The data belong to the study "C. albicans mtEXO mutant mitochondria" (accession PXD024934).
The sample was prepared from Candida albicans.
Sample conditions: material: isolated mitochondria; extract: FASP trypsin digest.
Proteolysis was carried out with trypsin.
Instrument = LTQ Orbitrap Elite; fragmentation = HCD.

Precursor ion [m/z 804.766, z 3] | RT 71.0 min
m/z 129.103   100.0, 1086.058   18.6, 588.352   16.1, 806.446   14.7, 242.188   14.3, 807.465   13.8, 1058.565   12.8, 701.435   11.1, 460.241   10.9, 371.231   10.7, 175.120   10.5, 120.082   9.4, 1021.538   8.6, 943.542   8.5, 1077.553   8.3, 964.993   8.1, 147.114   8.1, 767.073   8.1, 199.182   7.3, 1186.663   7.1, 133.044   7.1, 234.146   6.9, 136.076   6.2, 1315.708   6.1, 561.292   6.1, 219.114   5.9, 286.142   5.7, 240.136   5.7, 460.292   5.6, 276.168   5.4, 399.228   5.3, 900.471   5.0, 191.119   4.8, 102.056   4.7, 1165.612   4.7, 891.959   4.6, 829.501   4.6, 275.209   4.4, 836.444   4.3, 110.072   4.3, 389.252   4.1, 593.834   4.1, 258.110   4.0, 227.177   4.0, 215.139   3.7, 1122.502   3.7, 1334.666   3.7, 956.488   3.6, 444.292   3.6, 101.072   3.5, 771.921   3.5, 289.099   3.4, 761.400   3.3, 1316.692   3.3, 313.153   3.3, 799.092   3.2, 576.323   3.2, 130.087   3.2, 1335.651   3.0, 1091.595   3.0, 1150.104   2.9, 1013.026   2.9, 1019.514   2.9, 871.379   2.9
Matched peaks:
Imm-Q	101.072
Imm-E	102.056
y1	175.120
internal LT	215.139
b4-NH3++	234.146
b2	242.188
internal EQ	258.110
y2	276.168
b3	371.231
y3	389.252
y4	460.292
y5	588.352
y10++	593.834
y6	701.435
y19+++	767.073
y13++	771.921
prec-NH3+++	799.092
y7	829.501
y14++	836.444
y15-NH3++	891.959
y15++	900.471
y8	943.542
y16-NH3++	956.488
y16++	964.993
y17-NH3++	1013.026
y17++	1021.538
y9	1058.565
y18-NH3++	1077.553
y18++	1086.058
y19++	1150.104
y10	1186.663
y11	1315.708
Interpretation: IKELEQENLEKDNQIQALTR
Certainty: very strong, 99%
PTMs: none
Elemental formula: C102H174N30O37
Share of listed intensity explained: 45%
Backbone bonds with an ion: 18 of 19
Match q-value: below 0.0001
Protein match: Tropomyosin (TPM2, A0A1D8PTR7)
Order not shown by the fragments: N8-L9